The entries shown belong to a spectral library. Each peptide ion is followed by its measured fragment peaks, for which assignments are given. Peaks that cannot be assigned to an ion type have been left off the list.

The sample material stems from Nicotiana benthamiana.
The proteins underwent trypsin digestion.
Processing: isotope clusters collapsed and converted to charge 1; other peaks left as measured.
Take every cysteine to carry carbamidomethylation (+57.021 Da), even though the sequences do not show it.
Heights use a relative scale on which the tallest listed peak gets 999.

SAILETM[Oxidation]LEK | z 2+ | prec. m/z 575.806
> 879.448 999 (y7);
> 766.364 704 (y6);
> 815.450 375 (y7-CH4SO);
> 272.160 368 (b3);
> 159.076 284 (b2);
> 131.081 266 (a2);
> 637.321 216 (y5);
> 992.534 186 (y8);
> 702.365 184 (y6-CH4SO);
> 147.113 166 (y1);
> 129.102 156 (y1-H2O);
> 928.537 84 (y8-CH4SO);
> 102.055 82 (imm(E));
> 130.086 80 (y1-NH3);
> 748.350 71 (y6-H2O);
> 573.324 66 (y5-CH4SO)
Certainty: firm

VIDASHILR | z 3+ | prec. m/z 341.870
> 310.176 999 (b3-H2O);
> 811.442 875 (y7);
> 185.165 600 (a2);
> 625.377 598 (y5);
> 538.345 491 (y4);
> 696.414 444 (y6);
> 213.160 322 (b2);
> 401.287 282 (y3);
> 261.160 266 (y4-NH3 2+);
> 175.119 237 (y1);
> 924.525 187 (y8);
> 110.071 174 (imm(H));
> 288.203 152 (y2);
> 397.220 63 (y7-H2O 2+);
> 607.366 62 (y5-H2O);
> 397.715 61 (y7-NH3 2+)
Certainty: firm

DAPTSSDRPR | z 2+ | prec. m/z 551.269
> 986.502 999 (y9);
> 915.464 712 (y8);
> 898.437 190 (y8-NH3);
> 428.273 141 (y3);
> 272.172 118 (y2);
> 159.077 69 (a2);
> 488.199 57 (int(PTSSD));
> 175.119 46 (y1);
> 484.748 45 (y9-H2O 2+);
> 717.361 43 (y6);
> 801.386 39 (y7-NH3);
> 187.072 30 (b2);
> 818.411 30 (y7)
Certainty: firm

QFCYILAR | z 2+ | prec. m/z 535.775
> 795.417 999 (y6);
> 635.387 714 (y5);
> 472.324 523 (y4);
> 419.138 428 (b3-NH3);
> 359.240 411 (y3);
> 133.043 389 (imm(C(cam)));
> 136.076 283 (imm(Y));
> 175.119 282 (y1);
> 120.081 237 (imm(F));
> 248.139 207 (a2);
> 246.156 191 (y2);
> 942.485 156 (y7);
> 258.124 129 (b2-H2O);
> 101.071 99 (a1);
> 259.108 84 (b2-NH3);
> 276.134 71 (b2);
> 296.106 65 (int(CY-CO));
> 324.100 54 (int(CY));
> 694.301 45 (b5-H2O);
> 229.130 41 (y2-NH3);
> 582.203 40 (b4-NH3);
> 418.154 36 (b3-H2O);
> 807.385 36 (b6-H2O);
> 437.185 34 (int(CYI));
> 158.092 33 (y1-NH3)
Certainty: firm